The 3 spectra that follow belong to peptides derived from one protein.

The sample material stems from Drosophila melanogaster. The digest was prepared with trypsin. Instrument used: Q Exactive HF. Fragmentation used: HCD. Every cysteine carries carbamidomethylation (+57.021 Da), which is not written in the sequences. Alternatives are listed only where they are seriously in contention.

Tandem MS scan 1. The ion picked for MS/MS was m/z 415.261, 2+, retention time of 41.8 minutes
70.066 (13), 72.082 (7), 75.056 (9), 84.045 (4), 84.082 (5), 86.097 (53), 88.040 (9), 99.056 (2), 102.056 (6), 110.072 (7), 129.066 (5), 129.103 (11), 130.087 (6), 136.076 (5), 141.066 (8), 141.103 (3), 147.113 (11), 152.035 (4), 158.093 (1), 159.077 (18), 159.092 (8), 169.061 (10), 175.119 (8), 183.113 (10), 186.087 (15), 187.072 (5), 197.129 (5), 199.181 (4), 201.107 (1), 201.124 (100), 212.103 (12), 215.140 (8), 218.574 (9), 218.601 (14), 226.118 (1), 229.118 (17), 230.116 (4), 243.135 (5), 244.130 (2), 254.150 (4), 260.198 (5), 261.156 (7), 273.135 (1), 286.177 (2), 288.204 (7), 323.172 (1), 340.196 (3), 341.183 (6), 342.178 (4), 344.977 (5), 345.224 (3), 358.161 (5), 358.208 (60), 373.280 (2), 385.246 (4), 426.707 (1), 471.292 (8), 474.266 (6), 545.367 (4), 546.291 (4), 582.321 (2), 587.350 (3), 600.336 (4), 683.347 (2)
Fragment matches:
- y1, 147.113
- y2, 260.198
- y3, 373.280
- y5, 545.367
- b2, 186.087
- y1-H2O, 129.103
- y1-NH3, 130.087
- b2-NH3, 169.061
- a2, 158.093
- V immonium, 72.082
- Q-NH3 immonium, 84.045
- K-NH3 immonium, 84.082
- L/I immonium, 86.097
Peptide call: GQVTALIK
Estimated confidence: near certain
Looks chimeric with: DLEIPNK, 2+, precursor 414.73. Ions: b2 229.118, y2 261.156, b3 358.161, y3 358.208, y4 471.292, y5 600.336

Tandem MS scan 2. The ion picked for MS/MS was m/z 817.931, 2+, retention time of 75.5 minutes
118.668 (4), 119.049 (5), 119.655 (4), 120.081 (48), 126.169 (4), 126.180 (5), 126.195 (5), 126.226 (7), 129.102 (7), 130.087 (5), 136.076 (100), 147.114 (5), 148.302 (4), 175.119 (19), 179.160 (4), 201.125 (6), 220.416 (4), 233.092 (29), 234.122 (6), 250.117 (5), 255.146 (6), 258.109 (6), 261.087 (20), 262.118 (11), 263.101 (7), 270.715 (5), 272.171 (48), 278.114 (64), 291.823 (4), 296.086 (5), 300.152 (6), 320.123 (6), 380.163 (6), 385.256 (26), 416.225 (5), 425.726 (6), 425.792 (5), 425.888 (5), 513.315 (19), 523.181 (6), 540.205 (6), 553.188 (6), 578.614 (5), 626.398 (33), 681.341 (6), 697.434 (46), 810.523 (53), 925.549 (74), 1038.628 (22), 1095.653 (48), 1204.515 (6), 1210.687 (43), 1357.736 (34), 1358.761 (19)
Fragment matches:
- y1, 175.119
- y2, 272.171
- y3, 385.256
- y4, 513.315
- y5, 626.398
- y6, 697.434
- y7, 810.523
- y8, 925.549
- y9, 1038.628
- y10, 1095.653
- y11, 1210.687
- y12, 1357.736
- b2, 278.114
- b4, 540.205
- y2-NH3, 255.146
- b2-NH3, 261.087
- b4-NH3, 523.181
- a2, 250.117
- int(NF-CO), 234.122
- int(NF), 262.118
- int(FD), 263.101
- int(FDG), 320.123
- F immonium, 120.081
- Y immonium, 136.076
Peptide call: YNFDGLDLALQLPR
Estimated confidence: near certain

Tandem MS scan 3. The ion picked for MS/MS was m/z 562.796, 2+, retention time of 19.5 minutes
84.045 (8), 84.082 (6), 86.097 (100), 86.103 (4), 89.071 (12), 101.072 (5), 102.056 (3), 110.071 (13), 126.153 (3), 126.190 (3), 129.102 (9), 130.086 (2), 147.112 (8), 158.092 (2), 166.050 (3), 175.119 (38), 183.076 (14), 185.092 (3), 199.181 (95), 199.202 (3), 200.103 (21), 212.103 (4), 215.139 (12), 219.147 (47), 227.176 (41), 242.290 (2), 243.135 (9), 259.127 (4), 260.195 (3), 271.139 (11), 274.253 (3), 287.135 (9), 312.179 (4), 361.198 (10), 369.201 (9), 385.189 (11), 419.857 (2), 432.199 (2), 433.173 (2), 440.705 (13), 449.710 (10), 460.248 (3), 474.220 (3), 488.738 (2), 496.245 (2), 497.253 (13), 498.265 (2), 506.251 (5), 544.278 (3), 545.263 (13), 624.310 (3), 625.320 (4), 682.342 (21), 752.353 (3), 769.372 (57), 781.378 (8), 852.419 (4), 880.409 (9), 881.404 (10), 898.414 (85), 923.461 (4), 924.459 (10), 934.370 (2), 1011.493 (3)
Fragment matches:
- y1, 175.119
- y2, 312.179
- y3, 369.201
- y4, 497.253
- y5, 625.320
- y6, 682.342
- y7, 769.372
- y7(2+), 385.189
- y8, 898.414
- y8(2+), 449.710
- y9, 1011.493
- y9(2+), 506.251
- b2, 227.176
- y1-NH3, 158.092
- y7-NH3, 752.353
- y8-H2O, 880.409
- y8-H2O(2+), 440.705
- a2, 199.181
- int(LE-CO), 215.139
- int(LE), 243.135
- E-H2O immonium, 84.045
- L/I immonium, 86.097
- Q immonium, 101.072
- E immonium, 102.056
- H immonium, 110.071
- y8-H2O M+1, 881.404
Peptide call: LLESGQQGHR
Estimated confidence: near certain

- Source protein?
  Chitinase-like protein Idgf3 (Idgf3, Q8MLZ7).

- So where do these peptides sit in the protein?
  LLESGQQGHR (121-130), YNFDGLDLALQLPR (143-156), GQVTALIK (192-199).

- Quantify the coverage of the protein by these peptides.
  32 out of 441 residues (7%).